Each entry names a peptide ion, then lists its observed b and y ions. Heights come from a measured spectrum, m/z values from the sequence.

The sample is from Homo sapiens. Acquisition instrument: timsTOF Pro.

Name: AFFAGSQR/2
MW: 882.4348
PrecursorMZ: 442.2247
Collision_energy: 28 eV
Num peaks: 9
219.113 7 b2
366.181 11 b3
390.210 9 y3
437.218 8 b4
447.231 26 y4
518.268 100 y5
581.272 8 b6
665.337 62 y6
812.405 10 y7

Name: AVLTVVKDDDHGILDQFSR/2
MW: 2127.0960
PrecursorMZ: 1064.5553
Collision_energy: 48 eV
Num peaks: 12
385.245 74 b4
537.278 17 y4
652.305 62 y5
765.389 47 y6
935.495 85 y8
941.530 54 b9
1056.557 100 b10
1072.553 33 y9
1363.722 68 b13
1417.634 63 y12
1476.806 23 b14
1545.729 33 y13

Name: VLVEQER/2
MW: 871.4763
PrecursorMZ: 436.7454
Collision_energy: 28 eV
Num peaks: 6
213.160 2 b2
432.220 18 y3
561.263 38 y4
660.331 100 y5
698.372 12 b6
773.415 43 y6

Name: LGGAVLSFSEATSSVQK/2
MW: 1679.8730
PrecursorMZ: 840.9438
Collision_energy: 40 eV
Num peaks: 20
228.134 70 b3
299.171 44 b4
374.240 20 y3
398.240 100 b5
461.272 35 y4
511.324 19 b6
548.304 48 y5
598.356 38 b7
649.352 52 y6
720.389 36 y7
745.424 39 b8
832.456 26 b9
849.431 36 y8
936.463 29 y9
961.499 55 b10
1032.536 39 b11
1083.532 17 y10
1170.564 51 y11
1283.648 41 y12
1382.716 38 y13

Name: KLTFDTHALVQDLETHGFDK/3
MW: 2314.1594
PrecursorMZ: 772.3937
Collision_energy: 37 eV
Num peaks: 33
422.222 20 b7++
457.740 100 b8++
466.230 25 y4
490.302 16 b4
514.282 39 b9++
563.816 34 b10++
595.278 42 y10++
603.289 19 y5
605.329 25 b5
627.846 49 b11++
644.812 8 y11++
685.359 31 b12++
704.336 29 y6
706.377 16 b6
741.901 50 b13++
805.402 45 y14++
833.379 37 y7
843.436 16 b7
855.926 29 y15++
914.473 51 b8
925.476 37 b16++
946.463 17 y8
986.974 62 y17++
1027.521 35 b18++
1027.557 33 b9
1037.497 29 y18++
1061.490 32 y9
1085.034 40 b19++
1094.039 20 y19++
1126.625 3 b10
1189.548 32 y10
1288.617 30 y11
1401.701 26 y12

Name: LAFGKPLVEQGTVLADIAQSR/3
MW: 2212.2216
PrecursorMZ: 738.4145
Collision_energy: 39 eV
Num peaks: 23
461.247 27 y4
486.777 44 y9++
574.331 52 y5
614.366 7 b6
689.358 100 y6
727.424 37 b14++
727.450 32 b7
760.395 37 y7
820.456 65 b16++
826.519 15 b8
873.479 46 y8
912.517 23 b18++
941.523 38 y18++
955.561 22 b9
972.547 24 y9
1015.057 35 y19++
1073.595 41 y10
1083.620 29 b10
1130.616 31 y11
1140.641 28 b11
1258.675 25 y12
1387.718 20 y13
1486.786 27 y14

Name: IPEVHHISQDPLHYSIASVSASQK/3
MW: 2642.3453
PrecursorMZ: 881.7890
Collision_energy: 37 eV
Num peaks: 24
433.241 47 y4
439.255 36 b4
520.273 40 y5
578.791 48 b10++
619.341 37 y6
639.328 39 y12++
706.373 20 y7
713.373 34 b6
744.396 100 y14++
752.389 30 b13++
777.410 19 y8
826.457 25 b7
877.436 70 b15++
890.494 16 y9
933.979 30 b16++
965.997 33 y18++
969.497 51 b17++
977.526 4 y10
1013.013 43 b18++
1034.526 44 y19++
1140.589 42 y11
1141.582 14 b21++
1156.575 25 b10
1366.711 21 b12